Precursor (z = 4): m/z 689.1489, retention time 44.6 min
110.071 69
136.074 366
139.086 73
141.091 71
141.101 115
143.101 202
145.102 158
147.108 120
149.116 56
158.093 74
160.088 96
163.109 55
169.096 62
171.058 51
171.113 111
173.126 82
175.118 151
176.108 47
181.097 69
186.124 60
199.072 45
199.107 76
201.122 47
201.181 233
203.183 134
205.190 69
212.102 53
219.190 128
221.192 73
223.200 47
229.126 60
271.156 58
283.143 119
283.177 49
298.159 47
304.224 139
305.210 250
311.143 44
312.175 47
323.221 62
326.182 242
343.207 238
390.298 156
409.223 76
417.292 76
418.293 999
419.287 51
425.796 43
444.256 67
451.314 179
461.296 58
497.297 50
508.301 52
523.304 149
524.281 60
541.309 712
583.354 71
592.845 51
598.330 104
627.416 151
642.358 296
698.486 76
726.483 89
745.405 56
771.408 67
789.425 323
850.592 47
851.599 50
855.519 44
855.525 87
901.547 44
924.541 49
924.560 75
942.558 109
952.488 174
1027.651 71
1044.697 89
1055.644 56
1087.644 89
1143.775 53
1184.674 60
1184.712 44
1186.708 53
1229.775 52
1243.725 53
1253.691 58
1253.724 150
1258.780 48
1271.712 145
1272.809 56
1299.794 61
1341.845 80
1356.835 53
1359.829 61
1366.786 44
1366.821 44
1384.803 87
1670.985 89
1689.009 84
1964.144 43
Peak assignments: 175.118 (y1 +R) | 343.207 (y3 +PA) | 444.256 (y4 +T) | 541.309 (y5 +P) | 271.156 (y5²⁺) | 642.358 (y6 +T) | 789.425 (y7 +F) | 952.488 (y8 +Y) | 418.293 (b1 +[+304.2054]-L) | 1044.697 (b4 +PPK[+304.2054]) | 1143.775 (b5 +V) | 1272.809 (b6 +E) | 1359.829 (b7 +S) | 1689.009 (b10 +LES) | 901.547 (b11²⁺ +L) | 158.093 (y1-NH3) | 229.126 (y2-NH3) | 326.182 (y3-NH3) | 523.304 (y5-H2O) | 524.281 (y5-NH3) | 771.408 (y7-H2O) | 1341.845 (b7-H2O) | 1670.985 (b10-H2O) | 390.298 (a1) | 141.101 (internal PA-CO) | 169.096 (internal PA) | 171.113 (internal TP-CO) | 181.097 (internal TP-H2O) | 199.107 (internal TP) | 201.122 (internal SL) | 627.416 (internal PPK[+304.2054]) | 726.483 (internal PPK[+304.2054]V) | 855.525 (internal PPK[+304.2054]VE) | 942.558 (internal PPK[+304.2054]VES) | 136.074 (imm(Y)) | 305.210 (intact tag)
Shortlist:
1. [+304.2054]-LPPK[+304.2054]VESLESLYFTPTPAR | 99%
PTMs: an iTRAQ 8-plex tag on the N-terminus and an iTRAQ 8-plex tag on K4
Elemental formula: C114[13C]14H205N29[15N]2O35
Explained intensity: 55%
Cleavages seen: 13 of 18
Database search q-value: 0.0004
Protein: Nuclear mitotic apparatus protein 1 (Numa1, E9Q7G0)
Position in protein: 1745-1763
Order taken from the database: P2-K4, L8-S10, P17-A18

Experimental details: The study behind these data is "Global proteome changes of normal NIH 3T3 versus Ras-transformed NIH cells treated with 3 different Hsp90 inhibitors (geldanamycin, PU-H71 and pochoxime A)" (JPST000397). Taxonomy: Mus musculus. Sample conditions: material: cultured fibroblast cells; time: 24 h treatment; medium: DMEM with 10% fetal bovine serum; mixed in run: normal NIH-3T3 and Ras-transformed NIH-3T3 cells treated with vehicle (DMSO), geldanamycin, PU-H71 or pochoxime A. The peptides come from proteins digested with trypsin. Acquisition was done on TripleTOF 5600.